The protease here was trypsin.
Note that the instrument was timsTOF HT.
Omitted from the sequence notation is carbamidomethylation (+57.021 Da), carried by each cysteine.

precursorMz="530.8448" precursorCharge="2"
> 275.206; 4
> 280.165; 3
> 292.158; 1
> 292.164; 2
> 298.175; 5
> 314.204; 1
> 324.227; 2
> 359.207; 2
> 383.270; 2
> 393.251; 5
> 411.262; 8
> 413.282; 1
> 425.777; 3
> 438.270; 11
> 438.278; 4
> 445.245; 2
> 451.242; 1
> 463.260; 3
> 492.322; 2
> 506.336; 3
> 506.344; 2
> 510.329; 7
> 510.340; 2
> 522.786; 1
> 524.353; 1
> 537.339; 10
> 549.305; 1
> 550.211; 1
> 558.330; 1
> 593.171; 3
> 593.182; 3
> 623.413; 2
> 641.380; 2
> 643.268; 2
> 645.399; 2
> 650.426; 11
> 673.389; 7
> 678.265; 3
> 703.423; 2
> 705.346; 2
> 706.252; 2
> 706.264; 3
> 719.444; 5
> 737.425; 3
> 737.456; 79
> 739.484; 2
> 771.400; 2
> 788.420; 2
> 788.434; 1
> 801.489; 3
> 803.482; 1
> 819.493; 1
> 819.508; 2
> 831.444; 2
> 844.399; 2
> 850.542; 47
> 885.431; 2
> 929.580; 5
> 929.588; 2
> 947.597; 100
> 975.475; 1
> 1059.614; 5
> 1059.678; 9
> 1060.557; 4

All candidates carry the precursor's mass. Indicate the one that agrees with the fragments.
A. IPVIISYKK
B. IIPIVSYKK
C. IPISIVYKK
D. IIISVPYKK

IPISIVYKK, candidate C. The matched b and y ions number 6 for A, 6 for B, 12 for C and 4 for D.

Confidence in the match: high
Peak assignments:
- 275.206: y2 +KK
- 438.270: y3 +Y
- 537.339: y4 +V
- 650.426: y5 +I
- 737.456: y6 +S
- 850.542: y7 +I
- 425.777: y7^2
- 947.597: y8 +P
- 324.227: b3 +IPI
- 411.262: b4 +S
- 524.353: b5 +I
- 623.413: b6 +V
- 719.444: y6-H2O
- 929.580: y8-H2O
- 393.251: b4-H2O
- 506.336: b5-H2O
- 280.165: internal PIS-H2O
- 292.164: internal YK
- 298.175: internal PIS
- 463.260: internal SIVY
- 510.329: internal PISIV
- 673.389: internal PISIVY